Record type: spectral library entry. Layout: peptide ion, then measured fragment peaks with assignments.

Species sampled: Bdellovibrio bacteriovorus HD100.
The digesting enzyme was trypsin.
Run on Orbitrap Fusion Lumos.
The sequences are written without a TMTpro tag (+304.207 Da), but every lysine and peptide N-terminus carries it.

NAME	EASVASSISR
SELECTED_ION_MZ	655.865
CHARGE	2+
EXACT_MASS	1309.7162
m/e            abundance %    Annotation
============================================
226.810        5.1
226.826        20.4
228.098        2.2
230.170        14.6
233.180        3.4
245.125        11.0           y2-NH3
262.151        4.5            y2
305.215        4.8            whole tag
332.203        2.4
337.196        5.1
346.201        4.2
348.254        2.2
358.207        4.2            y3-NH3
376.251        5.5
381.719        9.0
406.261        4.5            a1
425.234        2.2
434.257        17.7           b1
445.241        3.0            y4-NH3
450.740        3.2
451.318        9.8
459.745        2.7
462.266        5.1            y4
491.275        5.4
505.294        6.2            b2
521.351        3.1
522.357        6.9
549.298        5.8            y5
568.809        3.8
574.314        4.2            b3-H2O
592.326        14.7           b3
592.380        3.0
593.392        10.6
603.817        2.2
620.325        12.3
640.857        7.5
646.860        35.8           precursor-H2O++
691.393        23.7           b4
692.462        3.0
719.394        10.2
745.355        3.8
762.432        16.3           b5
790.425        8.4
806.437        10.8           y8
821.501        2.7
831.452        6.4            b6-H2O
849.460        7.4            b6
861.460        8.1
877.473        41.7           y9
900.473        3.9
918.485        15.0           b7-H2O
936.503        13.1           b7
1006.517       8.5
1031.561       3.6            b8-H2O
1049.578       3.6            b8
1063.542       3.5
1078.551       6.8
1081.555       15.8
1082.607       3.1
1136.590       14.2
1137.583       16.9
1149.585       91.4
1151.586       100.0
1155.605       99.6
Conf.: 0.99

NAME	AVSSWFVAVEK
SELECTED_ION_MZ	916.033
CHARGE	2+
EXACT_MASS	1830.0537
m/e            abundance %    Annotation
============================================
217.041        6.2
226.817        100.0
226.833        25.1
304.207        5.3
305.212        8.9            whole tag
339.194        4.5
345.978        5.5
351.725        5.3
376.252        17.5           b1
388.287        7.5
451.320        24.6           y1
475.319        12.5           b2
562.353        10.0           b3
580.361        6.9            y2
740.936        5.5
745.345        9.8
750.465        15.8           y4
835.462        7.6            b5
884.490        7.5
889.643        5.4
982.527        12.6           b6
1082.601       8.6
1152.638       8.2            b8
1155.874       6.6
1332.594       5.8
1672.915       8.6
1673.944       7.8
1674.939       10.1
Conf.: 0.99

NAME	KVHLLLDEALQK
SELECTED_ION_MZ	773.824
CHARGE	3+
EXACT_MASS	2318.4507
m/e            abundance %    Annotation
============================================
226.816        54.8
226.832        24.1
227.102        4.9
230.170        15.5
233.180        7.1
239.095        6.8
294.693        5.4
305.215        17.2           whole tag
369.261        7.6            b1++
388.289        18.2
411.722        7.1
418.797        13.2           b2++
420.242        7.5
451.320        78.5           y1
473.329        16.5
486.824        5.3
487.326        100.0          b3++
529.871        23.9
543.867        66.7           b4++
562.356        9.2            y2-NH3
579.378        42.3           y2
586.410        15.0
588.382        7.6
600.409        69.7           b5++
619.377        11.0
656.952        21.2           b6++
675.400        10.2
680.411        16.7
692.462        33.3           y3
714.465        49.5           b7++
714.968        50.3           b7++ M+1
737.518        13.6           b1
763.499        20.1           y4
778.988        23.7           b8++
779.488        43.0           b8++ M+1
814.504        34.8           b9++
836.588        10.1           b2
871.048        5.5            b10++
871.552        18.3
888.510        5.1
892.542        16.1           y5
898.474        5.4
935.076        7.6            b11++
973.645        5.3            b3
978.530        5.7
979.866        5.8
1007.566       23.9           y6
1080.174       26.0
1081.667       36.4
1120.658       17.3           y7
1121.646       7.4
1151.755       5.1
1166.632       11.0
1233.744       10.1           y8
1268.794       5.6
1270.812       5.7
1271.811       5.8
1273.800       5.8
1347.824       5.6
1484.886       6.6
1997.178       4.8
2002.190       7.8
2006.199       6.6
2009.205       5.9
Conf.: 0.99

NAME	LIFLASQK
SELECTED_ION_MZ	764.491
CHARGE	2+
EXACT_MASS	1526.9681
m/e            abundance %    Annotation
============================================
226.811        7.5
226.827        17.1
230.169        20.5
232.176        4.3
305.214        27.7           whole tag
323.226        5.0
351.694        3.3
352.195        14.3
388.287        10.5
390.303        30.2           a1
401.729        10.4
418.298        100.0          b1
419.257        7.7
442.746        6.1
443.248        47.3
451.319        47.3           y1
451.752        5.8
452.253        18.1
494.799        5.4
499.789        9.7
503.386        6.3            a2
504.345        3.3
508.288        4.6
508.796        4.8
531.381        65.6           b2
532.341        4.7
556.316        8.2
562.351        4.9            y2-NH3
579.377        18.5           y2
621.426        6.7
635.366        3.8
650.451        6.8            a3
666.409        47.2           y3
677.450        3.4
678.449        61.6           b3
703.389        4.1
737.446        49.4           y4
755.484        4.8            precursor-H2O++
755.974        10.9           precursor-NH3++
791.533        50.4           b4
794.455        4.5
802.453        4.8
850.531        26.3           y5
862.570        41.7           b5
906.535        3.7
907.538        4.1
931.593        4.1            b6-H2O
949.604        13.8           b6
966.631        4.6
997.597        39.7           y6
1059.653       6.2            b7-H2O
1065.630       3.8
1077.657       11.8           b7
1110.681       27.7           y7
1223.762       10.8
1295.805       3.3
1296.810       3.4
1298.807       8.0
1351.830       5.0
1353.829       4.4
1366.838       37.1
1368.836       31.5
1369.846       43.2
1370.847       51.3
Conf.: 0.99